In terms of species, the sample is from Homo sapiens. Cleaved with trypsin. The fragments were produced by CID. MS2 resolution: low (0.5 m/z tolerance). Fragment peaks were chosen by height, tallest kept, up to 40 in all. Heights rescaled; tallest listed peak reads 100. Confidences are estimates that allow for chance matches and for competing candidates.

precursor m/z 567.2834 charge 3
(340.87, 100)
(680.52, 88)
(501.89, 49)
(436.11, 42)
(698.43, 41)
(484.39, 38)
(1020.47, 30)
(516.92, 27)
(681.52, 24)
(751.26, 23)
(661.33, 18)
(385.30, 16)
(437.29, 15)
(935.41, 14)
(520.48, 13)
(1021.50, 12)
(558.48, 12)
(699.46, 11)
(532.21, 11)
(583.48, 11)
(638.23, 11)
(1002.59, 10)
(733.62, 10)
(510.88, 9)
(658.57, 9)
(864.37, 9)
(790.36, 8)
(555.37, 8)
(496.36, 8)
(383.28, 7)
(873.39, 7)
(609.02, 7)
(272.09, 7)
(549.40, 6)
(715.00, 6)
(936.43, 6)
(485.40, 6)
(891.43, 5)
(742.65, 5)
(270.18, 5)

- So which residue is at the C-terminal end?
  R, that is, arginine.

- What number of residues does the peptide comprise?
  15 residues in total.

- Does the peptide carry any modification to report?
  Modifications to report: none.

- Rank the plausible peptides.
  1. SESDLEETEPVVIPR (very high, 99%)

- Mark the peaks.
  340.87: y6 2+; 680.52: y6; 501.89: b9-H2O 2+; 484.39: y4; 1020.47: b9; 681.52: y6 isotope; 661.33: b6; 385.30: y3; 520.48: y9 2+; 1021.50: b9 isotope; 532.21: b5; 583.48: y5; 733.62: y13-H2O 2+; 510.88: b9 2+; 658.57: b12 2+; 790.36: b7; 873.39: b8-H2O; 609.02: b11 2+; 272.09: y2; 715.00: b13 2+; 485.40: y4 isotope; 891.43: b8; 742.65: y13 2+

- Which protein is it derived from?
  DNA topoisomerase 2-beta (TOP2B, Q02880), residues 1342 to 1356.

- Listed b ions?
  b5, b6, b7, b8, b9, b11, b12 and b13.

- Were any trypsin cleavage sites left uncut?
  The peptide contains none.

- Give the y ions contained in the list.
  y2, y3, y4, y5, y6, y9 and y13.